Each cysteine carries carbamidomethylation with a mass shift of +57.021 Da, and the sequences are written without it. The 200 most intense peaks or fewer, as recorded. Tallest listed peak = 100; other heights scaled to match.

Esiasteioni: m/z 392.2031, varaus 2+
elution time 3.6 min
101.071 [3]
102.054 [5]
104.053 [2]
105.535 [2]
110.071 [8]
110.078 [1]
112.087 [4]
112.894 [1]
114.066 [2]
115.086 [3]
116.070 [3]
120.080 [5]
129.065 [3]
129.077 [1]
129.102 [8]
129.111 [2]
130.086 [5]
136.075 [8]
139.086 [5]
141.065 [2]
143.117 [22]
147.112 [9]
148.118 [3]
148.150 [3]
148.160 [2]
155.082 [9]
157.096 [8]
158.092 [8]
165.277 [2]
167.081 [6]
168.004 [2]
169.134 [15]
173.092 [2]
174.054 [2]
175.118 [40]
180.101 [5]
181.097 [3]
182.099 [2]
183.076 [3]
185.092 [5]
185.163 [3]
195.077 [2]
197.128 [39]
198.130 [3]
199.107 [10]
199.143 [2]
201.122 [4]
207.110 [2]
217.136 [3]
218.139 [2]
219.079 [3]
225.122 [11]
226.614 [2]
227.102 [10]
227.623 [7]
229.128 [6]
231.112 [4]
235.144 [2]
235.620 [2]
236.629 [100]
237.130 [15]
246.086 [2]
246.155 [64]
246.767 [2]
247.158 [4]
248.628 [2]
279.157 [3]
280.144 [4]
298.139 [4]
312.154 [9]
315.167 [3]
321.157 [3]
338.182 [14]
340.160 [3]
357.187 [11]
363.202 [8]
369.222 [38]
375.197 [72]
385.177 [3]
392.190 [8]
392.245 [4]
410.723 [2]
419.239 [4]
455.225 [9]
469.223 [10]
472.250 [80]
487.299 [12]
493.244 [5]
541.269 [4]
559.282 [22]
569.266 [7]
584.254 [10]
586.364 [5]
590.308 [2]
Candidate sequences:
1) [Gln->pyro-Glu]-QLSPEAR | medium, 80%
2) [Gln->pyro-Glu]-QISPEAR | very low, 20%
I/L variants: identical fragment masses.
Measured neutral mass: 782.392 Da
Fragment assignments for the leading candidate: 101.071 imm Q | 102.054 imm E | 112.087 imm R-NH3 | 129.111 imm R | 157.096 internal SP-CO | 158.092 y1-NH3 | 167.081 internal SP-H2O | 175.118 y1 | 185.092 internal SP | 197.128 a2 | 198.130 a2 isotope | 199.107 internal PE-CO | 201.122 internal LS | 207.110 b2-H2O | 225.122 b2 | 227.102 internal PE | 227.623 y4-H2O++ | 229.128 y2-NH3 | 236.629 y4++ | 237.130 y4++ isotope | 246.155 y2 | 247.158 y2 isotope | 280.144 y5++ | 298.139 internal PEA | 312.154 b3 | 357.187 y3-H2O | 375.197 y3 | 455.225 y4-NH3 | 472.250 y4 | 541.269 y5-H2O | 559.282 y5

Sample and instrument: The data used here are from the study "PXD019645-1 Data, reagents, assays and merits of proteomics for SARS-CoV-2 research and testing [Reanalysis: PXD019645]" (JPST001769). The proteins underwent trypsin digestion. Mass spectrometer used: Orbitrap Fusion Lumos.